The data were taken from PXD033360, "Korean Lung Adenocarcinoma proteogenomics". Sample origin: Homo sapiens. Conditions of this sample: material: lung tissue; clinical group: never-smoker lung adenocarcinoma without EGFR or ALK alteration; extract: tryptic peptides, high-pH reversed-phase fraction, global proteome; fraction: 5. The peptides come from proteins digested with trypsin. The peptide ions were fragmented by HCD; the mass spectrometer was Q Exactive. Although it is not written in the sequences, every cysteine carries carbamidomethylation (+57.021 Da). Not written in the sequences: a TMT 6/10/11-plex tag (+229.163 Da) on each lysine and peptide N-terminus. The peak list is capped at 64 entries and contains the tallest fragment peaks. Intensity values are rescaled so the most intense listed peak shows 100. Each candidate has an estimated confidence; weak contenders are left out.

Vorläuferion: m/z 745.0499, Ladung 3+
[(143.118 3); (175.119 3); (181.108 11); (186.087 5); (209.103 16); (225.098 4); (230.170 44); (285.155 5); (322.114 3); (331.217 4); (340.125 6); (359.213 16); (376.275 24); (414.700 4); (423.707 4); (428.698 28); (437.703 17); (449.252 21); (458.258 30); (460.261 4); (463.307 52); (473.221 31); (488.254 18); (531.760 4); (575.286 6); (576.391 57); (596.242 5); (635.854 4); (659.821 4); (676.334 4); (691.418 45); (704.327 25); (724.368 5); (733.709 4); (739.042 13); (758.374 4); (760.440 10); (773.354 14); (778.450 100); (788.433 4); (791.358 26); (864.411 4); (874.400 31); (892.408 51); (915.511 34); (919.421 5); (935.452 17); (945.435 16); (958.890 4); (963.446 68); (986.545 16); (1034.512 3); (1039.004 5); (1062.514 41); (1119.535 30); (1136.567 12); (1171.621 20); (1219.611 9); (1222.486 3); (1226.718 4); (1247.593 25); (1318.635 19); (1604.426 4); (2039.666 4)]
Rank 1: EESESTAVGQAHSDISK
Estimated confidence: near certain, 99%
Error: +0.1 ppm
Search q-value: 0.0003
Protein: A-kinase anchor protein 12 (AKAP12, Q02952)
Protein positions: 1616-1632
Species: Homo sapiens
Fragment annotation:
| m/z | ion |
|---|---|
| 181.11 | AH-CO internal |
| 186.09 | GQ internal |
| 209.10 | AH internal |
| 225.10 | HS internal |
| 230.17 | intact tag |
| 285.16 | VGQ internal |
| 322.11 | HSD-H2O internal |
| 331.22 | a1 |
| 340.13 | HSD internal |
| 359.21 | b1 |
| 376.28 | y1 |
| 449.25 | y6-H2O 2+ |
| 458.26 | y6 2+ |
| 460.26 | a2 |
| 463.31 | y2 |
| 488.25 | b2 |
| 575.29 | b3 |
| 576.39 | y3 |
| 635.85 | y10 2+ |
| 676.33 | a4 |
| 691.42 | y4 |
| 704.33 | b4 |
| 739.04 | precursor-H2O 3+ |
| 760.44 | y5-H2O |
| 773.35 | b5-H2O |
| 778.45 | y5 |
| 791.36 | b5 |
| 864.41 | a6 |
| 874.40 | b6-H2O |
| 892.41 | b6 |
| 915.51 | y6 |
| 935.45 | a7 |
| 945.44 | b7-H2O |
| 963.45 | b7 |
| 986.55 | y7 |
| 1034.51 | a8 |
| 1062.51 | b8 |
| 1119.54 | b9 |
| 1171.62 | y9 |
| 1247.59 | b10 |
| 1318.64 | b11 |